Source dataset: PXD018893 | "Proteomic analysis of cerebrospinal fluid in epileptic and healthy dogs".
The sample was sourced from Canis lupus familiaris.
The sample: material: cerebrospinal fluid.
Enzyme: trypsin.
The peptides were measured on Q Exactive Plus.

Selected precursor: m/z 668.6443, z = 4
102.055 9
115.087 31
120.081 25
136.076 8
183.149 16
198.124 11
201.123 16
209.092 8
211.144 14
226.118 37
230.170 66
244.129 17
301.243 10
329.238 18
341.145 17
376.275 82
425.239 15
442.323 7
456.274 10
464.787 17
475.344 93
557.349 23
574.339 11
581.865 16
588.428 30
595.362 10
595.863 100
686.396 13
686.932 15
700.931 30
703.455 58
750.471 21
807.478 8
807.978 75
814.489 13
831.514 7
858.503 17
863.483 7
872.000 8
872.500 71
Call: (tmt)-VLDEFK(tmt)PLVDEPQN(deam)LVK(tmt) (near certain)
Molecular formula: C115[13C]12H206N23[15N]3O35
Calculated mass: 2670.5453 Da
Precursor neutral mass: 2670.548 Da
Order not shown by the fragments: F5-K6, P7-L8
Marked peaks: 102.055: imm(E), 120.081: imm(F), 183.149: internal PL-CO, 198.124: internal PQ-CO, 211.144: internal PL, 226.118: internal PQ, 230.170: cleaved tag, 301.243: a1, 329.238: b1, 341.145: internal PQN(deam), 376.275: y1, 425.239: internal PLVD, 442.323: b2, 456.274: y6-NH3^2+, 464.787: y6^2+, 475.344: y2, 557.349: b3, 588.428: y3, 595.863: b6^2+, 686.396: b4, 700.931: b8^2+, 703.455: y4, 750.471: b9^2+, 807.978: b10^2+, 814.489: y5-NH3, 831.514: y5, 872.500: b11^2+